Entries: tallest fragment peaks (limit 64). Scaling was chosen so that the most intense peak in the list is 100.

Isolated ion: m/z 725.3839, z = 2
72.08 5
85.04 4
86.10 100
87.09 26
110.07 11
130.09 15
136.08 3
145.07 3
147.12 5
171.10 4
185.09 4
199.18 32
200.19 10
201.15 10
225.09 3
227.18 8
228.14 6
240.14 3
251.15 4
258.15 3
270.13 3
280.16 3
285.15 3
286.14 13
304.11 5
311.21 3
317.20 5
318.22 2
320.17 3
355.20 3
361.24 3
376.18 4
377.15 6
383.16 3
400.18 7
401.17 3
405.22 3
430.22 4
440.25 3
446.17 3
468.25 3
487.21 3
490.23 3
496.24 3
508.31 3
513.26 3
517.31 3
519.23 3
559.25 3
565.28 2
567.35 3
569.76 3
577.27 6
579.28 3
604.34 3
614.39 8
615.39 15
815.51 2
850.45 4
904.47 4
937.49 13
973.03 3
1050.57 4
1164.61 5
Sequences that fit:
- DGINISINDFITK (99%)
Chemical formula: C64H104N16O22; Monoisotopic mass: 1448.7511 Da; Share of listed intensity explained: 42%; Bonds covered: 6 of 12; From protein: Dihydrolipoamide acetyltransferase component of pyruvate dehydrogenase complex (551631, A0A7M7R8J0); Order not fixed by the main ion series: D1-I3, I7-D9, I11-K13
Fragment matches:
* 361.24 = y3
* 508.31 = y4
* 850.45 = y7
* 937.49 = y8
* 1050.57 = y9
* 1164.61 = y10
* 286.14 = b3
* 400.18 = b4
* 513.26 = b5
* 130.09 = y1-NH3
* 258.15 = a3
* 285.15 = internal GIN
* 376.18 = internal DFI
* 377.15 = internal NDF
* 490.23 = internal INDF
* 86.10 = imm(L/I)

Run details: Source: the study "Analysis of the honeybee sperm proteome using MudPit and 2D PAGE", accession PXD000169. Source species: Apis mellifera. The digestion used trypsin.